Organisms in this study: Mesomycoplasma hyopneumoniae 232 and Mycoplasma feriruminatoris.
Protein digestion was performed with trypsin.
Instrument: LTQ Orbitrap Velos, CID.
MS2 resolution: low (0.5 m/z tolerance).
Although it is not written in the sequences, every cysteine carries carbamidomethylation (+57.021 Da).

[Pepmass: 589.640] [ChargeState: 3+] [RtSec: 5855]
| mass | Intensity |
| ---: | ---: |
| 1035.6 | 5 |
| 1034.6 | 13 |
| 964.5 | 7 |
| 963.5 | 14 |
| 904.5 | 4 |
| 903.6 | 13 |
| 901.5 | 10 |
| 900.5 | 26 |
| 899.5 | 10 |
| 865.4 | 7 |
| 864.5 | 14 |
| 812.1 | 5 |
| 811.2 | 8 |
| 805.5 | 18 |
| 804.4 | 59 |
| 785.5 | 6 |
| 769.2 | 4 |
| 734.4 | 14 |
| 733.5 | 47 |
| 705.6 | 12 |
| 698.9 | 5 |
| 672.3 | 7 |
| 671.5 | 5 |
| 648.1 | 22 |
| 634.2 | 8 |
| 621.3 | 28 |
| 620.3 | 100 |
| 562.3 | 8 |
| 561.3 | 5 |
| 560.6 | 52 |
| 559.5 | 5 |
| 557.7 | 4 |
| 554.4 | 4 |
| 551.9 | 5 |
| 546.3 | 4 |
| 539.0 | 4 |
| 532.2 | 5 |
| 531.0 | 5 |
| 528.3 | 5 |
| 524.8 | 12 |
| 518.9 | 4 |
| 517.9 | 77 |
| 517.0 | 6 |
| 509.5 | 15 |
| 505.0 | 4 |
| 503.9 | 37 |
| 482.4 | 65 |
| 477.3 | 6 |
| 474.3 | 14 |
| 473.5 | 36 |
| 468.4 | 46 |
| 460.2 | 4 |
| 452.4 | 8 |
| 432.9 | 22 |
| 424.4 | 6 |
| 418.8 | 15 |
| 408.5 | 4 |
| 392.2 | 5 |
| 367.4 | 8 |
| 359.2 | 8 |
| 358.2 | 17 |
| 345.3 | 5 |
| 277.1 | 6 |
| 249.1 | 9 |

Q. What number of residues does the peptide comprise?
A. Peptide length = 14 residues.

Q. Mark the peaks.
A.
358.2 y(3)
733.5 y(6)
804.4 y(7)
903.6 y(8)
452.4 y(8)^2
864.5 b(6)
432.9 b(6)^2
963.5 b(7)
482.4 b(7)^2
1034.6 b(8)
517.9 b(8)^2
648.1 b(10)^2
705.6 b(11)^2
811.2 b(13)^2
473.5 y(4) or b(7)-H2O^2
620.3 y(5) or b(4)
734.4 y(6) iso1
805.5 y(7) iso1
865.4 b(6) iso1
904.5 y(8) iso1
964.5 b(7) iso1
1035.6 b(8) iso1

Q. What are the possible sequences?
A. YRNWPFVAIFDPNK - 99%

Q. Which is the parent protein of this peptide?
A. Hypoxanthine phosphoribosyltransferase (hpt, Q601T4, Mesomycoplasma hyopneumoniae), residues 165 to 178.

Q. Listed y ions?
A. y3, y6, y7 and y8.

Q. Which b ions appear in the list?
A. b6, b7, b8, b10, b11 and b13.

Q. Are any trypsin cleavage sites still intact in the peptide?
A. 1 found, after R2.